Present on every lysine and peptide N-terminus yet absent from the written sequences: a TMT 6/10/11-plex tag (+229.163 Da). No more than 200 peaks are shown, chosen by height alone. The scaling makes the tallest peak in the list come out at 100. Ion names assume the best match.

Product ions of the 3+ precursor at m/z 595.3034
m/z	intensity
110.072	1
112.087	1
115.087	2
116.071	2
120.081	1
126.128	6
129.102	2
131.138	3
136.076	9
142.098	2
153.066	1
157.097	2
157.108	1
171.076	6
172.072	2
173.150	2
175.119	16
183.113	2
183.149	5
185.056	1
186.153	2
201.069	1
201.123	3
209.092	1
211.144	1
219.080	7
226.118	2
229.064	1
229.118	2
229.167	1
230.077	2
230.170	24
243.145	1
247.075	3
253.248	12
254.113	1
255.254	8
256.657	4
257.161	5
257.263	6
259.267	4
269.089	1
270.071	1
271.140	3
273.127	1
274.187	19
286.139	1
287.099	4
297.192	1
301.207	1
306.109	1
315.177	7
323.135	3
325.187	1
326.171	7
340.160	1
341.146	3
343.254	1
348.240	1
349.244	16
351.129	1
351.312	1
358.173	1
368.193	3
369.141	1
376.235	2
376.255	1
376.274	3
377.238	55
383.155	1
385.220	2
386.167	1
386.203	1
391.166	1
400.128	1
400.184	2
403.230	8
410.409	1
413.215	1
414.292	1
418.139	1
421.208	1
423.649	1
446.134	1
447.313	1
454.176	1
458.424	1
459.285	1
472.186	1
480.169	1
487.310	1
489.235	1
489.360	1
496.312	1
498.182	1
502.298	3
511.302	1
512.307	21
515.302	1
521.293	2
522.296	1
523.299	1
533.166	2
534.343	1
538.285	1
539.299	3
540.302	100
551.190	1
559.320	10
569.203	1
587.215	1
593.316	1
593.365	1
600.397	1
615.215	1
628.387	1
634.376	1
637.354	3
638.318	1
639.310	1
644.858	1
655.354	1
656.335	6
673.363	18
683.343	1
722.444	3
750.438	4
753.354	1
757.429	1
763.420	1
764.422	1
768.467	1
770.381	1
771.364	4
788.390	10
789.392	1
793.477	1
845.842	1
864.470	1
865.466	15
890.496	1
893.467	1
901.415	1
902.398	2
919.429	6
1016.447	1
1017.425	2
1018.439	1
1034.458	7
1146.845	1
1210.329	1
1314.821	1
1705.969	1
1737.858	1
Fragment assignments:
imm R-NH3: 112.087
imm F: 120.081
tag reporter: 126.128
GV-CO internal: 129.102
tag reporter: 131.138
imm Y: 136.076
GV internal: 157.097
y1-H2O: 157.108
NG internal: 172.072
y1: 175.119
PI-CO internal: 183.149
ID-CO internal: 201.123
PI internal: 211.144
DM-CO internal: 219.080
ID internal: 229.118
DN internal: 230.077
whole tag: 230.170
DM internal: 247.075
y2-NH3: 257.161
NGV internal: 271.140
y2: 274.187
GVE internal: 286.139
DNG internal: 287.099
PID internal: 326.171
a1: 349.244
b1: 377.238
y3-H2O: 385.220
DNGV internal: 386.167
y3-NH3: 386.203
NGVE internal: 400.184
y3: 403.230
MDNG internal: 418.139
YPID internal: 489.235
y4: 502.298
a2: 512.307
b2: 540.302
y5: 559.320
b3: 637.354
y6-H2O: 655.354
y6-NH3: 656.335
y6: 673.363
a4: 722.444
b4: 750.438
y7-H2O: 770.381
y7-NH3: 771.364
y7: 788.390
y7 isotope: 789.392
b5: 865.466
y8-H2O: 901.415
y8-NH3: 902.398
y8: 919.429
y9-H2O: 1016.447
y9-NH3: 1017.425
y9: 1034.458
ID: FYPIDMDNGVEVR [very high, 99%]
PTMs: only the fixed ones | Molecular formula: C77[13C]4H123N18[15N]O24S | Theoretical neutral mass: 1782.8814 Da | Bonds covered: 12 of 12 | Organism: Pisum sativum

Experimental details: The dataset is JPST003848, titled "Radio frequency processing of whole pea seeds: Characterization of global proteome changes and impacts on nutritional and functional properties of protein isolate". The sample analysed here came from Lathyrus oleraceus subsp. oleraceus. Sample details: material: seed protein isolate. The peptides result from digestion with trypsin. Analysis was carried out on Q Exactive.